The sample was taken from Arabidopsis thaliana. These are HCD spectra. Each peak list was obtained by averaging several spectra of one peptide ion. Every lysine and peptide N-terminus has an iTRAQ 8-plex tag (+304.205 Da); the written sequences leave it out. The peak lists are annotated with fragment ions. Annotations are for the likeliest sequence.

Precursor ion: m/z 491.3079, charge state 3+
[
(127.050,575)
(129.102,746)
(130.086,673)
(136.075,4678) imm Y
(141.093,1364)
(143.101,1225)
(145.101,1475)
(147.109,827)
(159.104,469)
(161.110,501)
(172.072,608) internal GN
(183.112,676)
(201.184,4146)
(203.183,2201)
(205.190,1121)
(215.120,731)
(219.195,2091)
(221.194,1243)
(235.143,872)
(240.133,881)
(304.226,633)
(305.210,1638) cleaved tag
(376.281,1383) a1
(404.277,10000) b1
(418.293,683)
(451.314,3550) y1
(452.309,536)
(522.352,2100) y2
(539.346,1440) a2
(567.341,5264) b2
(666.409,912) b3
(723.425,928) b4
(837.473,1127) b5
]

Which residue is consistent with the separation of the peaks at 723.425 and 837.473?
Observed 114.048, residue mass 114.043, matched to asparagine (N).

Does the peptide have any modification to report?
No modifications to list.

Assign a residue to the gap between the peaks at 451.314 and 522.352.
Spacing 71.038 -> alanine (A), residue mass 71.037.

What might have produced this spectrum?
VYVGNLAK, firm

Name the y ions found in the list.
y1 and y2.

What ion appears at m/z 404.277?
You are looking at b1 at m/z 404.277, which corresponds to the first residue (V), charge 1+.

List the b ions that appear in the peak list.
b1, b2, b3, b4 and b5.